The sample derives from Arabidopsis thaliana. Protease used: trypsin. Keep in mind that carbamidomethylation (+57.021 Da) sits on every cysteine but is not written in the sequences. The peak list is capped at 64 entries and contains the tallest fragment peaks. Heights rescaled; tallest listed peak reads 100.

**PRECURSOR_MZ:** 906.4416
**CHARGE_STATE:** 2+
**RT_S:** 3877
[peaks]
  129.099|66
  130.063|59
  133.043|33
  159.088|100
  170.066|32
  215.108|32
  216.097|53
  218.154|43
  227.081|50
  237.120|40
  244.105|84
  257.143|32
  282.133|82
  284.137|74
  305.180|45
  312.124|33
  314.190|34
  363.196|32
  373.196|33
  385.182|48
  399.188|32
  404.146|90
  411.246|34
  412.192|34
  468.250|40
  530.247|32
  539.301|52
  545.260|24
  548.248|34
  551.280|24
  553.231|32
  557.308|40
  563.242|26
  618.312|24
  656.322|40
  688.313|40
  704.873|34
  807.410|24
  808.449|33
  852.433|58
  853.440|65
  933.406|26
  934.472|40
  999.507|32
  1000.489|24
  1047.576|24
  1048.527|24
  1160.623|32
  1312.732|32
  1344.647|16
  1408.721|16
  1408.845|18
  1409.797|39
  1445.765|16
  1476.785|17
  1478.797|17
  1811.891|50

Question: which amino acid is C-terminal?
Lysine, i.e. K.

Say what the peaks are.
404.146 b3
244.105 b2
852.433 y7
305.180 y3
218.154 y2
468.250 y4
704.873 y12^2
133.043 immonium C(cam)
999.507 y8
551.280 y5-18
1344.647 b11
1408.721 y12

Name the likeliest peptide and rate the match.
1) WGCPPSKFPWTYSAK, probability 99%

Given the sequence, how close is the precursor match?
From the calculated m/z, 906.4323, an error of +10.2 ppm follows.

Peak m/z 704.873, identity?
Ion: y12^2. m/z: 704.873. Corresponds to the last 12 residues (PPSKFPWTYSAK), charge 2+.

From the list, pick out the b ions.
b2, b3 and b11.

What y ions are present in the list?
y2, y3, y4, y7, y8 and y12.